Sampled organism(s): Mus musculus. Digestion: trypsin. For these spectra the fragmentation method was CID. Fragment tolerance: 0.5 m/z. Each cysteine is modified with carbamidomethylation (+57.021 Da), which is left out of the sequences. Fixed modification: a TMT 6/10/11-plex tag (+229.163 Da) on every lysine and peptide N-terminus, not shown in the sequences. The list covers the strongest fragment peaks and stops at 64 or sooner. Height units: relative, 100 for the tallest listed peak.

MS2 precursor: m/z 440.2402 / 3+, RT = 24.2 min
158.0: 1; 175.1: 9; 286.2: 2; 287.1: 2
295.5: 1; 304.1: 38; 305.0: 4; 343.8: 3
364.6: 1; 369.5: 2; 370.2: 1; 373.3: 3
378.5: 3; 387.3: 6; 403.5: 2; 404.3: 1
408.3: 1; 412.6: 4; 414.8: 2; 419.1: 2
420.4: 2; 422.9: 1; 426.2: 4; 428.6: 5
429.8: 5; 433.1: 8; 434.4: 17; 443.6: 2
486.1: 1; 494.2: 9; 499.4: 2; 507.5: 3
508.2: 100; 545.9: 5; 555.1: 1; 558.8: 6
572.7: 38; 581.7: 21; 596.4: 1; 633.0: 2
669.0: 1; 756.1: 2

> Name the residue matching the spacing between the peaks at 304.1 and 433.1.
The match is glutamate (E): gap 129.0, residue mass 129.0.

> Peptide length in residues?
Number of residues: 8.

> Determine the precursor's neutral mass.
1317.699 Da, where the mass equals 3 times (m/z − 1.00728).

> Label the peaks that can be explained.
175.1 y1, 304.1 y2, 343.8 b3++, 387.3 b4++, 433.1 y3, 434.4 precursor-H2O+++, 443.6 b5++, 499.4 b6-H2O++, 508.2 b6++, 572.7 b7++, 633.0 y5

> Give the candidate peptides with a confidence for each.
RWNSIEER
Reliability: high
Could also be: none in contention

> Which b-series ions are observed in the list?
b3, b4, b5, b6 and b7.

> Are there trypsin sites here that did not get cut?
1, after R1.

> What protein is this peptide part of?
E3 ubiquitin-protein ligase CHIP (Stub1, Q9WUD1), residues 147 to 154.

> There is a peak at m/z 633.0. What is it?
The peak at m/z 633.0 is assigned to y5, which represents the last 5 residues (SIEER), charge 1+.